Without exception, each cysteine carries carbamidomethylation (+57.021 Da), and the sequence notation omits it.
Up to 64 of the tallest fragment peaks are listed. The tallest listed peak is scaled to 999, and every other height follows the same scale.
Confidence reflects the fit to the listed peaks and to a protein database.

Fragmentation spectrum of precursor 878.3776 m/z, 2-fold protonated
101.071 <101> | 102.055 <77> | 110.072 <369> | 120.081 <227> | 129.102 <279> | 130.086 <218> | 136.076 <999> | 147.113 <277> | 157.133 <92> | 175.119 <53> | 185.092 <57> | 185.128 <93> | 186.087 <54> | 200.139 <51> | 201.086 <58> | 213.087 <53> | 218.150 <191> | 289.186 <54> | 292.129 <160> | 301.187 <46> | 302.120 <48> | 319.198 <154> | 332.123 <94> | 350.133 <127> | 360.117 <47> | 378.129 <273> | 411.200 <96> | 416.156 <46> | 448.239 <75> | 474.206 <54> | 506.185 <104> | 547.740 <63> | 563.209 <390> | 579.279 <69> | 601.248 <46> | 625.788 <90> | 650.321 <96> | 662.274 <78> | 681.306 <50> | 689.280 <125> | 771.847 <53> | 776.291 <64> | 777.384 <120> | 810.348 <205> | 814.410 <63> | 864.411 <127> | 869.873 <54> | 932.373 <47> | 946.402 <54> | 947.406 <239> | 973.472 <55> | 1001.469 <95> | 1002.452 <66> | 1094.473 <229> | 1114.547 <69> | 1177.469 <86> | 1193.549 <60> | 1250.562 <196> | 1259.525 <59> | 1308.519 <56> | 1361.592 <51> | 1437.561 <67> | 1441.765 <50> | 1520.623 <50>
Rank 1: (+27.99)-GEYQGVFHCAMETAK
Probability: 0.85
From protein: Mitochondrial dicarboxylate carrier (Slc25a10, Q9QZD8)
Protein's organism: Mus musculus
Neutral mass: 1754.741 Da
Stretches of unproven order: G1-Y3
Peak annotations: y1 147.113, y2 218.150, y3 319.198, y4 448.239, y5 579.279, y6 650.321, y7 810.348, y8 947.406, y8²⁺ 474.206, y9 1094.473, y9²⁺ 547.740, y10 1193.549, y11 1250.562, y11²⁺ 625.788, b3 378.129, b4 506.185, b5 563.209, b6 662.274, b8 946.402, b10 1177.469, b11 1308.519, b12 1437.561, y1-H2O 129.102, y1-NH3 130.086, y2-H2O 200.139, y3-H2O 301.187, y12-NH3 1361.592, y12-NH3²⁺ 681.306, b3-H2O 360.117, a3 350.133, internal-QG 186.087, internal-YQ 292.129, Imm-Q 101.071, Imm-E 102.055, Imm-H 110.072, Imm-F 120.081, Imm-Y 136.076

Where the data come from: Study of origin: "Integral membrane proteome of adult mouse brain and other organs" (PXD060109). The sample was prepared from Mus musculus. Proteins were digested with trypsin.